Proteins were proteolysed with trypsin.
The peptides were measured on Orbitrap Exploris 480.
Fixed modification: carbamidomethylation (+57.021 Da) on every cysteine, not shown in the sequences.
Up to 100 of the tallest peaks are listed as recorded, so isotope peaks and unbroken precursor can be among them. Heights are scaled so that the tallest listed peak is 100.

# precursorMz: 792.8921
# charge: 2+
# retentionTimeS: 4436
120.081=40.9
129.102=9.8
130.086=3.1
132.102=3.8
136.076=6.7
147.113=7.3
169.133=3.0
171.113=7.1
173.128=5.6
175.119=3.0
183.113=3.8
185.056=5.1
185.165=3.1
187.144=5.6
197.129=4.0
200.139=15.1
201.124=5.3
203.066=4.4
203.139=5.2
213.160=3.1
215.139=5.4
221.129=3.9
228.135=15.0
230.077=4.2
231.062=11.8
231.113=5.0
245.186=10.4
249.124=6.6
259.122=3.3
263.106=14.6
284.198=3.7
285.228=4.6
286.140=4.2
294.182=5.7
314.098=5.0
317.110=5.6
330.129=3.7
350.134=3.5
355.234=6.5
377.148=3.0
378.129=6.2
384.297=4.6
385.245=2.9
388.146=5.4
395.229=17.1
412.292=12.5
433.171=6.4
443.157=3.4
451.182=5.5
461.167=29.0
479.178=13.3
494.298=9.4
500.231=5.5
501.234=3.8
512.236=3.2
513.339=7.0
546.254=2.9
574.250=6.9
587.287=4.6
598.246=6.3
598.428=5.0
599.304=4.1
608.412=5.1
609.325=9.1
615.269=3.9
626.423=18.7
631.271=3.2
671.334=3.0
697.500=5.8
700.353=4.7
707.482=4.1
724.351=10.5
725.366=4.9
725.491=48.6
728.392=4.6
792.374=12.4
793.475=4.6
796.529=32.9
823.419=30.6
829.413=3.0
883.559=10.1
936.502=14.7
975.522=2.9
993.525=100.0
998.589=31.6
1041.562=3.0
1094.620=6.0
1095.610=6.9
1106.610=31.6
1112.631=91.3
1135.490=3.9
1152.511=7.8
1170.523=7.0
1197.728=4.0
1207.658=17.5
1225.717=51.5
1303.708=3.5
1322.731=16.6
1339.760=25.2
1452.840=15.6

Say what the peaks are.
| m/z | ion |
|---|---|
| 147.113 | y1 +K |
| 294.182 | y2 +F |
| 395.229 | y3 +T |
| 494.298 | y4 +V |
| 609.325 | y5 +D |
| 724.351 | y6 +D |
| 823.419 | y7 +V |
| 936.502 | y8 +I |
| 993.525 | y9 +G |
| 1106.610 | y10 +I |
| 1207.658 | y11 +T |
| 231.062 | b2 +N(+0.98)D |
| 378.129 | b3 +F |
| 479.178 | b4 +T |
| 129.102 | y1-H2O |
| 130.086 | y1-NH3 |
| 975.522 | y9-H2O |
| 461.167 | b4-H2O |
| 574.250 | b5-H2O |
| 631.271 | b6-H2O |
| 203.066 | a2 |
| 350.134 | a3 |
| 451.182 | a4 |
| 284.198 | IGI internal |
| 330.129 | VDD internal |
| 385.245 | TIGI internal |
| 120.081 | imm F |

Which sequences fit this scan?
N(+0.98)DFTIGIVDDVTFK
Match confidence: firm

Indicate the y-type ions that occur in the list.
y1, y2, y3, y4, y5, y6, y7, y8, y9, y10 and y11.

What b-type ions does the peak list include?
b2, b3 and b4.

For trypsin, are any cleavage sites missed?
Zero missed sites.